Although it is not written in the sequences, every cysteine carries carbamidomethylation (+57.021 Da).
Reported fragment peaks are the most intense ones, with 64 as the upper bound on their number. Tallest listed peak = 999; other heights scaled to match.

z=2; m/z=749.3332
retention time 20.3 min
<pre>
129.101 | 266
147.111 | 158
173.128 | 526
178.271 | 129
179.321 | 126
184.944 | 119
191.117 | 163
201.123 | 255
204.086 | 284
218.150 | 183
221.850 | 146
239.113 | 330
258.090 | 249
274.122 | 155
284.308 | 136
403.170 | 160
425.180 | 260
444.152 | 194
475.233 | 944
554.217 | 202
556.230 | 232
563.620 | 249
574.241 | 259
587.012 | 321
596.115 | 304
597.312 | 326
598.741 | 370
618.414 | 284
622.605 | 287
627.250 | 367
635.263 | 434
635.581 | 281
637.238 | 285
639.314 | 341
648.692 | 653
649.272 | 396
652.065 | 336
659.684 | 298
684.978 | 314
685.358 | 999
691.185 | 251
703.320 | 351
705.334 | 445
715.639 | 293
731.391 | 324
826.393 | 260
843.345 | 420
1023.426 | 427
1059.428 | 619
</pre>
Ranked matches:
1. TVTHSQ(+0.98)HACPCAK (95%)
Formula: C60H96N20O21S2 | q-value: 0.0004 | From protein: Peptidase S1 domain-containing protein (g.13647, A0A1B6EV87) | Position in protein: 186-198 | Order taken from the database: T1-V2, S5-Q6, H7-A8, P10-C11
Identified fragments:
y1	147.111
y2	218.150
y4	475.233
y5	635.263
y7	843.345
y9	1059.428
y10++	598.741
y11++	649.272
b2	201.123
b9	1023.426
y1-H2O	129.101
a2	173.128

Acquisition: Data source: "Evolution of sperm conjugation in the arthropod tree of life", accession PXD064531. Sample details: organism: Cuerna striata; material: spermatostyles (pooled from several males); extract: SDS-PAGE gel slice, in-gel tryptic digest; fraction: gel slice 3. Proteins were proteolysed with trypsin. MS/MS acquired on Orbitrap Fusion Lumos.